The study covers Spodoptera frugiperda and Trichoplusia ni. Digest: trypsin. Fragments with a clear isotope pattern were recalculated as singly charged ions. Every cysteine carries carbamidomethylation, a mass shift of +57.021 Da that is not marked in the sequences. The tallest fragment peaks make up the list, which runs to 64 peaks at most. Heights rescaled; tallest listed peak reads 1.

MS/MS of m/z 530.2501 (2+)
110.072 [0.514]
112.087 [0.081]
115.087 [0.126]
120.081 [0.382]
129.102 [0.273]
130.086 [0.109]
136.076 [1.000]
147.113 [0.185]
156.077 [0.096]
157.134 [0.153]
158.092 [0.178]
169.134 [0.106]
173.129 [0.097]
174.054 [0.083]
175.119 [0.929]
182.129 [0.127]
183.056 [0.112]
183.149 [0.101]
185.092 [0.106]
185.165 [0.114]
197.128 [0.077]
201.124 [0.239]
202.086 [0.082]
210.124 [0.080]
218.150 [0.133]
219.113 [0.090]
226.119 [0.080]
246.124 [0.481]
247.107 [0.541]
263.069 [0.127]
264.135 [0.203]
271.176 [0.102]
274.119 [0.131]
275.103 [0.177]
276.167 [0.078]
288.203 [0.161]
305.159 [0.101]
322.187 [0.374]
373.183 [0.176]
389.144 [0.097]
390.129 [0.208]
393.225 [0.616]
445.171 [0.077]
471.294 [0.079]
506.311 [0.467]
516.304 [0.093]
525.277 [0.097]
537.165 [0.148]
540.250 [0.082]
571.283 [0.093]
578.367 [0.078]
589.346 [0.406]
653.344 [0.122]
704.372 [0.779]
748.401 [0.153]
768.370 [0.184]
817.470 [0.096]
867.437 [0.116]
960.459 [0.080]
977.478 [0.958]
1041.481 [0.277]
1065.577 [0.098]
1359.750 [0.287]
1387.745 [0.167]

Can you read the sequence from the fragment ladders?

Taking the precursor at m/z 530.2501 with its charge of 2+, we get a neutral mass of 1058.486 Da.

y ladder as read from the C-terminus, with water plus a proton (19.018) as the base:
y1 175.119: +156.101 = R
y2 322.187: +147.068 = F
y3 393.225: +71.038 = A
y4 506.311: +113.086 = L/I
y5 653.344: +147.033 = M(+15.99)
y6 768.370: +115.026 = D
From the last y ion to the intact peptide (MH+): 291.12 = possibly Q + Y

These singly charged ions give only part of the sequence: [gap 291.12]DM[Oxidation]LAFR. L is written for L/I.

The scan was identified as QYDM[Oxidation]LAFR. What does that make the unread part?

291.12 = QY (calculated 291.122)
Calculated mass 1058.486 Da; observed 1058.486 Da.

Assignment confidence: firm, 99%
Interpreted peaks: 112.087 [imm R-NH3] | 120.081 [imm F] | 136.076 [imm Y] | 158.092 [y1-NH3+] | 175.119 [y1+] | 264.135 [a2+] | 274.119 [b2-H2O+] | 275.103 [b2-NH3+] | 305.159 [y2-NH3+] | 322.187 [y2+] | 389.144 [b3-H2O+] | 390.129 [b3-NH3+] | 393.225 [y3+] | 506.311 [y4+] | 537.165 [b4-NH3+] | 589.346 [y5-CH4SO+] | 653.344 [y5+] | 704.372 [y6-CH4SO+] | 768.370 [y6+] | 867.437 [y7-CH4SO+]